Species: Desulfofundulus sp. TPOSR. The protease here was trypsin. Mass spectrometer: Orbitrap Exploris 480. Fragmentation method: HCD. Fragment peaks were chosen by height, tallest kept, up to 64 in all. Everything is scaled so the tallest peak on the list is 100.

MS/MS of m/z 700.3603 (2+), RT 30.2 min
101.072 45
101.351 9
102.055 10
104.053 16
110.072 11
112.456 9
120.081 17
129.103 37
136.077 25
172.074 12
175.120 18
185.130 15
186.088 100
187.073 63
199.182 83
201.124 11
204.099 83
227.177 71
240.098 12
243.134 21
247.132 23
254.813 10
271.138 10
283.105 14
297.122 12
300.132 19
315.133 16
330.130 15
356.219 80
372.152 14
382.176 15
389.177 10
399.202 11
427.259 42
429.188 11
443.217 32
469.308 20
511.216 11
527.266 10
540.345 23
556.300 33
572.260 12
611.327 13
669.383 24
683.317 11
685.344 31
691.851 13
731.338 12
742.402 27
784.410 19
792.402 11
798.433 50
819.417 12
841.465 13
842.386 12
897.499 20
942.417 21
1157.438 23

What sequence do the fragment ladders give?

The neutral mass calculated from the precursor m/z 700.3603 and charge 2+ is 1398.706 Da.

Reading from the C-terminal end, the y series starts at water plus a proton (19.018):
y2 204.099: +185.081 = a gap that may be A + N, or G + Q (this step gives no order)
y4 389.177: +185.078 = a gap that may be A + N, or G + Q (this step gives no order)
y? 731.338: +342.161 = a gap that may be R + W (this step gives no order)
MH+ - last y ion: 668.38 = a gap, not read here

With a proton (1.007) as the starting point, the b ladder from the N-terminus reads:
b2 227.177: +226.170 = tentatively L/I + L/I
b3 356.219: +129.042 = E
b4 469.308: +113.089 = L/I
b5 540.345: +71.037 = A
b6 669.383: +129.038 = E
b7 798.433: +129.050 = E
b8 897.499: +99.066 = V

The complement of y 389.177 lies 114.04 from b 897.499: N

Combined: <gap 226.170>ELAEEVN<gap 185.078><gap 185.081>. These steps give only the mass of each gap. Mass does not tell L from I, so L stands for either.

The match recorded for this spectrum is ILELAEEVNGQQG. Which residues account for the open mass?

226.170 = IL (calculated 226.168)
185.078 = GQ (calculated 185.080)
185.081 = QG (calculated 185.080)
Whole peptide: calculated 1398.699 Da, measured 1398.706.

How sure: 99%
Fragment ions: 186.088 y_2-H2O | 204.099 y_2 | 199.182 a_2 | 356.219 b_3 | 227.177 b_2 | 187.073 y_2-NH3 | 798.433 b_7 | 101.072 Q immonium | 427.259 int(LELA) | 443.217 int(ELAE) | 669.383 b_6 | 540.345 b_5 | 243.134 int(LE) | 469.308 b_4 | 897.499 b_8 | 300.132 int(NGQ) | 315.133 y_3-NH3 | 185.130 int(LA) | 330.130 int(AEE) | 372.152 y_4-NH3 | 691.851 parent-NH3²⁺ | 172.074 int(NG) | 731.338 y_7 | 842.386 y_8-H2O | 399.202 int(VNGQ) | 389.177 y_4 | 102.055 E immonium